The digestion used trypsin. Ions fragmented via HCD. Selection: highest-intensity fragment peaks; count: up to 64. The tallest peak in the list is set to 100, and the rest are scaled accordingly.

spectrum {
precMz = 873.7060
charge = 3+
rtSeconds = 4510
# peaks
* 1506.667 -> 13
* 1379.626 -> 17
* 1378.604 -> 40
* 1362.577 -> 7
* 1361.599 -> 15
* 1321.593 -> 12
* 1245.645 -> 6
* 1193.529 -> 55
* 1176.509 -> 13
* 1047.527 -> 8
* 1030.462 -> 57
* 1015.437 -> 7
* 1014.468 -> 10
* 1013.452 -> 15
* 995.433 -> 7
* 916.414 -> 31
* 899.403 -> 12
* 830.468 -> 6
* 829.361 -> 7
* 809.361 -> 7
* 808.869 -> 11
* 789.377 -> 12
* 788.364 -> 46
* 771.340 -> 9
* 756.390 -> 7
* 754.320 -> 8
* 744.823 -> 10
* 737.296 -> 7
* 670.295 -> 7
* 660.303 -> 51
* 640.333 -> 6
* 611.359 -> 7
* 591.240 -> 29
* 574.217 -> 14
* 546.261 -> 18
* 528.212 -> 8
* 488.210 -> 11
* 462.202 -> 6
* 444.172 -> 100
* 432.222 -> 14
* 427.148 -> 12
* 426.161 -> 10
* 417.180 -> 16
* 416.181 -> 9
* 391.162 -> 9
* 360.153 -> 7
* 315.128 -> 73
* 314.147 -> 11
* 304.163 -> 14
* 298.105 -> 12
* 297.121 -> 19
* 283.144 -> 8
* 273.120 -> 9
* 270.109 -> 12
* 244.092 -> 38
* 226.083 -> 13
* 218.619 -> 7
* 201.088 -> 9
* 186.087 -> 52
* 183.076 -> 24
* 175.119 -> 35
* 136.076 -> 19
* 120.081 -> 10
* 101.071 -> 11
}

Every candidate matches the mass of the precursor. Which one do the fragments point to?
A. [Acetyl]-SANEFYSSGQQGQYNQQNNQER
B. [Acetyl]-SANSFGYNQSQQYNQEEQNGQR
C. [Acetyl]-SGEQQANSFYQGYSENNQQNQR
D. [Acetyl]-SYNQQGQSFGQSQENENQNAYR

A; [Acetyl]-SANEFYSSGQQGQYNQQNNQER. Match counts for b and y ions: 16 for A, 3 for B, 3 for C and 1 for D.

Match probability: 99%
Identified fragments: 175.119 y1, 304.163 y2, 432.222 y3, 546.261 y4, 660.303 y5, 788.364 y6, 916.414 y7, 1030.462 y8, 1193.529 y9, 1321.593 y10, 1378.604 y11, 1506.667 y12, 201.088 b2, 315.128 b3, 444.172 b4, 591.240 b5, 771.340 y6-NH3, 899.403 y7-NH3, 1013.452 y8-NH3, 1176.509 y9-NH3, 1361.599 y11-NH3, 744.823 y12-H2O²⁺, 808.869 y13-H2O²⁺, 809.361 y13-NH3²⁺, 183.076 b2-H2O, 297.121 b3-H2O, 298.105 b3-NH3, 426.161 b4-H2O, 427.148 b4-NH3, 574.217 b5-NH3, 186.087 int AN, 226.083 int NE-H2O, 244.092 int NE, 273.120 int SGQ, 314.147 int GQQ, 360.153 int SSGQ, 391.162 int NEF, 101.071 Imm-Q, 120.081 Imm-F, 136.076 Imm-Y